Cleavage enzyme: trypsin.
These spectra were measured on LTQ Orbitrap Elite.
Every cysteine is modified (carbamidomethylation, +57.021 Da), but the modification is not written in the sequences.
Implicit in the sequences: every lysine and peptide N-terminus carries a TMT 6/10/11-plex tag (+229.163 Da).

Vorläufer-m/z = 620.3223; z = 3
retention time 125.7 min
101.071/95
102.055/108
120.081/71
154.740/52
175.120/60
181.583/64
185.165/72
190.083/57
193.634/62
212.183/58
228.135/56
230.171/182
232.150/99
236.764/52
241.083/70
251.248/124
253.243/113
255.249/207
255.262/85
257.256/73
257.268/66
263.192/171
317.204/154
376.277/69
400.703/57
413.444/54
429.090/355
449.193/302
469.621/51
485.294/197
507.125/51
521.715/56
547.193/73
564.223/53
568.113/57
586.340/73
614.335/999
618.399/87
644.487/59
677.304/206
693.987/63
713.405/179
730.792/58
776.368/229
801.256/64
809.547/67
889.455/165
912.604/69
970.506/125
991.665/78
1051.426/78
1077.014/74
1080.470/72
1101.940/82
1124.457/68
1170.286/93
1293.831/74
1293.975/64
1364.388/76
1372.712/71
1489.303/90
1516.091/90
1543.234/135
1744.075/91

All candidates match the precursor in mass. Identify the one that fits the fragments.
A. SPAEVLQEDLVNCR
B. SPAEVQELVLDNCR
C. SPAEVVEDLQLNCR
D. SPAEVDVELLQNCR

B, SPAEVQELVLDNCR.

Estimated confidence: confident, 99%
Fragment annotation: imm(Q) 101.071 | imm(E) 102.055 | y1 175.120 | cleaved tag 230.171 | b1 317.204 | y3 449.193 | b3 485.294 | y4-NH3 547.193 | y4 564.223 | a4 586.340 | b4 614.335 | y5 677.304 | b5 713.405 | y6 776.368 | y7 889.455 | b7 970.506